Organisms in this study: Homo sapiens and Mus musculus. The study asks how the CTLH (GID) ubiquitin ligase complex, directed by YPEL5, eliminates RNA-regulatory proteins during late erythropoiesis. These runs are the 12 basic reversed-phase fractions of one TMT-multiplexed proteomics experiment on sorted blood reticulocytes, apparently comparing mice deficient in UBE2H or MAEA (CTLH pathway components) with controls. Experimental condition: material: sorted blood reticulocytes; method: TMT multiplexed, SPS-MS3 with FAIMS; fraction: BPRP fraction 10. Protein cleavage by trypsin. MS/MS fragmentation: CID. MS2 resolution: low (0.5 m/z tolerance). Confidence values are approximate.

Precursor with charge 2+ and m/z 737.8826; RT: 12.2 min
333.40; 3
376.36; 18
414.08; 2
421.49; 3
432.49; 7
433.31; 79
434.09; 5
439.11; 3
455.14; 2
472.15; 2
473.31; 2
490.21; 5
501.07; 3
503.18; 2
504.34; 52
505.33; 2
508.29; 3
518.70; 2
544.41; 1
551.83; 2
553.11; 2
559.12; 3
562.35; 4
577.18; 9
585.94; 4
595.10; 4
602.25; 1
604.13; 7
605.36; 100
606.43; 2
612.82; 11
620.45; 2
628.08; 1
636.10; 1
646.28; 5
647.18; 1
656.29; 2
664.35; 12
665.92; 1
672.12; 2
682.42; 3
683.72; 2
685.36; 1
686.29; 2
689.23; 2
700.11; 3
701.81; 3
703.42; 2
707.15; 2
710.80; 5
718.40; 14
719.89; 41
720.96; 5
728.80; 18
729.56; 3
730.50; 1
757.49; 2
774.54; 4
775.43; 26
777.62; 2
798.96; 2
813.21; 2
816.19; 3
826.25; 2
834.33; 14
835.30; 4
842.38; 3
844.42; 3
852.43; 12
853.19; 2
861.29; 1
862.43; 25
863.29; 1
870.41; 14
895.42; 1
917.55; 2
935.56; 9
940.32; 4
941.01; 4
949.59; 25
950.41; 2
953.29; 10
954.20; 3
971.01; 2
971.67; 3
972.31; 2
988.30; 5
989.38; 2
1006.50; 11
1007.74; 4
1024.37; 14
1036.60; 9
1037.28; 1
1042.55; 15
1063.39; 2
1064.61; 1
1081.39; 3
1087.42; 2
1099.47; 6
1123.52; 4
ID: YSTSSSSGLTAGK(+229.16) - 0.99
PTMs: a TMT 6/10/11-plex tag on K13 | Precursor error: -0.5 ppm | Intensity explained: 62% | Cleavages seen: 11 of 12 | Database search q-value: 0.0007 | Precursor neutral mass: 1473.751 Da
Annotated peaks:
376.36,y1+
433.31,y2+
504.34,y3+
605.36,y4+
718.40,y5+
775.43,y6+
862.43,y7+
949.59,y8+
1036.60,y9+
1123.52,y10+
562.35,y10++
612.82,y11++
439.11,b4+
870.41,b9+
1042.55,b11+
1099.47,b12+
844.42,y7-H2O+
508.29,b5-H2O+
852.43,b9-H2O+
1024.37,b11-H2O+
1081.39,b12-H2O+
842.38,a9+
728.80,p-H2O++
505.33,y3+ M+1
606.43,y4+ M+1
863.29,y7+ M+1
950.41,y8+ M+1